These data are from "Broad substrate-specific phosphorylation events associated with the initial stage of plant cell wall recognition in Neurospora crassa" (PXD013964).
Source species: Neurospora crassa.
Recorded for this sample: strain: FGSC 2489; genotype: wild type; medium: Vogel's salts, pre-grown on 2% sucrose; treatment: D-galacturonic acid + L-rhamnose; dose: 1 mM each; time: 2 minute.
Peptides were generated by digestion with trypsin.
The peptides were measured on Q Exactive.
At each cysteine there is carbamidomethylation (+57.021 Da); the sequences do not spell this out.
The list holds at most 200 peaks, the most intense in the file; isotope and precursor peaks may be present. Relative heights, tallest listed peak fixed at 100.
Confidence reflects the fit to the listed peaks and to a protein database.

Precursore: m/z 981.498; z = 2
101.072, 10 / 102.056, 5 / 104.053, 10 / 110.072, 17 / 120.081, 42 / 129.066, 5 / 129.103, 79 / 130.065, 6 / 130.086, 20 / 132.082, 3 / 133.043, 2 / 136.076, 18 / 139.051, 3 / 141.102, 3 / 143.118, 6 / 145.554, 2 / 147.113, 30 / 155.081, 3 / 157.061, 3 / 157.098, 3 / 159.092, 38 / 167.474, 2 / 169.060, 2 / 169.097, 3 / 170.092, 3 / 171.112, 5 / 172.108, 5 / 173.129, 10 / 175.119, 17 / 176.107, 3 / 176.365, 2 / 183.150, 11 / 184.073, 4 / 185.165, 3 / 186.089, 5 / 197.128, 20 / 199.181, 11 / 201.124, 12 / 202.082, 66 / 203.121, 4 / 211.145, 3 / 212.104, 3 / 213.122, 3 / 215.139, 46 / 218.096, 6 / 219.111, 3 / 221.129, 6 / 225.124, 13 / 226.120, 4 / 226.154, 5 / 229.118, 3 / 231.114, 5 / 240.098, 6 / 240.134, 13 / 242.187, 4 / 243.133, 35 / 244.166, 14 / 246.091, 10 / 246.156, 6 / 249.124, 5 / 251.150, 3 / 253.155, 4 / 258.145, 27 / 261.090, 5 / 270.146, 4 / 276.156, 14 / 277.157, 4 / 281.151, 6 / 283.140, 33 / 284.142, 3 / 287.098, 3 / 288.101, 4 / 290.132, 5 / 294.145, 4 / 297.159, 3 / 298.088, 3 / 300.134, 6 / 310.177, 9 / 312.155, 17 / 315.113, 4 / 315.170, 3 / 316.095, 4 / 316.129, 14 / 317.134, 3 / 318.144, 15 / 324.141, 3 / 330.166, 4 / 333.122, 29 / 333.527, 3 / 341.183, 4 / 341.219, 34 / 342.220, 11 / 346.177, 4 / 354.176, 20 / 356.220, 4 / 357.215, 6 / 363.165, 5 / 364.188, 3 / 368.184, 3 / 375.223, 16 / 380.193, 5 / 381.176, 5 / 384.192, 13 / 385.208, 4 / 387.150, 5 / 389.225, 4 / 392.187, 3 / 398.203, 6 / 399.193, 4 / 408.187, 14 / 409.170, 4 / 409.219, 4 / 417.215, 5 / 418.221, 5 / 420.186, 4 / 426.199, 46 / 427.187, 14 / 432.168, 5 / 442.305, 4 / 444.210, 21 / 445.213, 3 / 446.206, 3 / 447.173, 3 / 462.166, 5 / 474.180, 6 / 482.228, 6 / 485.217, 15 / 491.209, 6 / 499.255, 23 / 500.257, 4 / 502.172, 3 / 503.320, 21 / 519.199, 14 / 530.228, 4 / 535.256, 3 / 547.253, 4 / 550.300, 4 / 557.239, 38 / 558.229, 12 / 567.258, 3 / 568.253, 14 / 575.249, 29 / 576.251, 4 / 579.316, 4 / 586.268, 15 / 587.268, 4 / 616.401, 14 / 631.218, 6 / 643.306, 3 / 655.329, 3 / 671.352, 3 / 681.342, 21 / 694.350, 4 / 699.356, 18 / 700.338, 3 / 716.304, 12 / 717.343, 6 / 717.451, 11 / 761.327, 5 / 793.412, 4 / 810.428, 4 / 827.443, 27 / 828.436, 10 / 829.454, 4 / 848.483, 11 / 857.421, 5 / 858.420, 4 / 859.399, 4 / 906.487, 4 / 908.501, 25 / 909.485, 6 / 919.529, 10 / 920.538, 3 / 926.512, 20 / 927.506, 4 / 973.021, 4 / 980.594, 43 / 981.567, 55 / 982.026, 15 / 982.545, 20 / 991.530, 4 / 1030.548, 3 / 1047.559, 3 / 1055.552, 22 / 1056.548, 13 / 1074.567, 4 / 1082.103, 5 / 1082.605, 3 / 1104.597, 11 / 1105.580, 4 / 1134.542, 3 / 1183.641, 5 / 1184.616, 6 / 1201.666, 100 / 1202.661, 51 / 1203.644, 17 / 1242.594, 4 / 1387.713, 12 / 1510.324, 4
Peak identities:
m/z 147.113: y1+
m/z 276.156: y2+
m/z 375.223: y3+
m/z 503.320: y4+
m/z 616.401: y5+
m/z 717.451: y6+
m/z 848.483: y7+
m/z 919.529: y8+
m/z 1104.597: y10+
m/z 1201.666: y11+
m/z 243.133: b2+
m/z 330.166: b3+
m/z 444.210: b4+
m/z 575.249: b5+
m/z 761.327: b6+
m/z 129.103: y1-H2O+
m/z 130.086: y1-NH3+
m/z 258.145: y2-H2O+
m/z 357.215: y3-H2O+
m/z 1030.548: y9-NH3+
m/z 1183.641: y11-H2O+
m/z 1184.616: y11-NH3+
m/z 225.124: b2-H2O+
m/z 312.155: b3-H2O+
m/z 426.199: b4-H2O+
m/z 427.187: b4-NH3+
m/z 557.239: b5-H2O+
m/z 558.229: b5-NH3+
m/z 102.056: a1+
m/z 215.139: a2+
m/z 547.253: a5+
m/z 155.081: internal PG
m/z 173.129: internal IS-CO
m/z 184.073: internal SN-H2O
m/z 186.089: internal GQ
m/z 201.124: internal IS
m/z 202.082: internal SN
m/z 218.096: internal NM-CO
m/z 229.118: internal VE
m/z 242.187: internal LK
m/z 246.091: internal NM
m/z 283.140: internal PGQ
m/z 315.113: internal SNM-H2O
m/z 333.122: internal SNM
m/z 346.177: internal MTL
m/z 354.176: internal PGQA
m/z 417.215: internal AMTL
m/z 432.168: internal NMW
m/z 442.305: internal TLKV
m/z 446.206: internal ISNM
m/z 485.217: internal PGQAM
m/z 519.199: internal SNMW
m/z 586.268: internal PGQAMT
m/z 101.072: immonium Q
m/z 104.053: immonium M
m/z 159.092: immonium W
m/z 277.157: y2+ 13C
m/z 284.142: internal PGQ 13C
m/z 445.213: b4+ 13C
m/z 576.251: b5+ 13C
m/z 587.268: internal PGQAMT 13C
m/z 920.538: y8+ 13C
m/z 1202.661: y11+ 13C
What it could be: {"EISNMWPGQAMTLKVEK": "99%"}
Chemical formula: C86H140N22O26S2
Monoisotopic mass: 1960.9751 Da
Matched intensity: 51%
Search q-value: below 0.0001
Source protein: Spermidine synthase (spe-3, Q9Y8H7)